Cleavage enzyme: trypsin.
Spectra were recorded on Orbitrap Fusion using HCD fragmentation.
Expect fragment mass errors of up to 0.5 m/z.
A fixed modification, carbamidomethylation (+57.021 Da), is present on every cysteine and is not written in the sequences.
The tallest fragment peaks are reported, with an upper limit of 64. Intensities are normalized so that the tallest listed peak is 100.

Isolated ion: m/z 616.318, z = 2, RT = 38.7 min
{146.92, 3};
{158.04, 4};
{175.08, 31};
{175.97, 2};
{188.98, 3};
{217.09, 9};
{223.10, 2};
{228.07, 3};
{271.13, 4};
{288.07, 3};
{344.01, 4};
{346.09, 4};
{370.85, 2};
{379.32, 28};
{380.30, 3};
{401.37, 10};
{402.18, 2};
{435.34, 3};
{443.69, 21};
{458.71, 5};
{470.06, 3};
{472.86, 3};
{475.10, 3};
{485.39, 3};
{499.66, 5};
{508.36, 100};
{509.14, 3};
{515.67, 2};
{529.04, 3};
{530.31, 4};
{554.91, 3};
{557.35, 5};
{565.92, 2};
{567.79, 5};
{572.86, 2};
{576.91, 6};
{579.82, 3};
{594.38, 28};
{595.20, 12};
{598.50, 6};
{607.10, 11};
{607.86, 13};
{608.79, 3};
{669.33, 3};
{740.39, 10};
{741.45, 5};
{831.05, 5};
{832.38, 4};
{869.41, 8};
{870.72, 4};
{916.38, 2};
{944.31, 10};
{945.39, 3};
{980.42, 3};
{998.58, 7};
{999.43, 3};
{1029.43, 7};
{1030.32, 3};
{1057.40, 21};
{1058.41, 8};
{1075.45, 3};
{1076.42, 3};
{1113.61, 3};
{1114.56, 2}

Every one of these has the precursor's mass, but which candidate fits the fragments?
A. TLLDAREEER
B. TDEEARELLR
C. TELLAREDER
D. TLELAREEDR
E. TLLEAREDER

B

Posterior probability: 99%
Peak assignments:
mz,ion
158.04,y1-NH3
175.08,y1
188.98,a2
217.09,b2
271.13,y2-NH3
288.07,y2
346.09,b3
379.32,y6(2+)
401.37,y3
402.18,y3 M+1
443.69,y7(2+)
475.10,b4
508.36,y8(2+)
530.31,y4
607.10,prec-H2O(2+)
669.33,y5-NH3
740.39,y6-NH3
741.45,y6-NH3 M+1
869.41,y7-NH3
916.38,a8
944.31,b8
945.39,b8 M+1
1057.40,b9
1058.41,b9 M+1